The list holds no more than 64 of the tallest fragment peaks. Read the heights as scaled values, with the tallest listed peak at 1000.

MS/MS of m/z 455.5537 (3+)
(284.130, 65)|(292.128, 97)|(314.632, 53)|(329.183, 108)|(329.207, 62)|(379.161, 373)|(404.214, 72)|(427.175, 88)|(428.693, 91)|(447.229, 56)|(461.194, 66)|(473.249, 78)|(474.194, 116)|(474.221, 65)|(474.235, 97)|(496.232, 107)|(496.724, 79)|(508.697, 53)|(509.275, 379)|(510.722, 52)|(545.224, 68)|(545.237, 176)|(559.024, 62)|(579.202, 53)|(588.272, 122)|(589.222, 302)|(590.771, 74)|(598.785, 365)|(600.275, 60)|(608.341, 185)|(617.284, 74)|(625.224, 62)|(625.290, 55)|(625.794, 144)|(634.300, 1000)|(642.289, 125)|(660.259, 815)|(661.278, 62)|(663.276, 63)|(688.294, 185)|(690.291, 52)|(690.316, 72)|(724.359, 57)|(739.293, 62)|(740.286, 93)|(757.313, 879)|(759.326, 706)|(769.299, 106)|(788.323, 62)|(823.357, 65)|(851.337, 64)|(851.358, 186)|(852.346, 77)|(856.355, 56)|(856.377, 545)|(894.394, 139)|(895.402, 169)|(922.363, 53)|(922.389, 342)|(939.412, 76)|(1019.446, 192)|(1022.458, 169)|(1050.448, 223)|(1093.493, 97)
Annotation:
  634.30 y11++
  757.31 b7
  856.38 b8
  509.28 y4
  379.16 b7++
  598.79 y10++
  1019.45 b9
  608.34 y5
  625.79 y11-NH3++
  642.29 b6
  474.19 int SRDD
  329.18 y3-NH3
  292.13 int YQ
  740.29 b7-NH3
  428.69 b8++
  739.29 b7-H2O
  625.29 y11-H2O++
Call: PASRDDDVYQAK - high
PTMs: none | Explained intensity: 45% | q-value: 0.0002 | Measured neutral mass: 1363.639 Da | Order not shown by the fragments: S3-D6, Q10-K12

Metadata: Species sampled: Adineta vaga. Sample conditions: material: whole animal soluble protein extract. The protein sample was treated with trypsin for digestion. Instrument used: timsTOF Pro.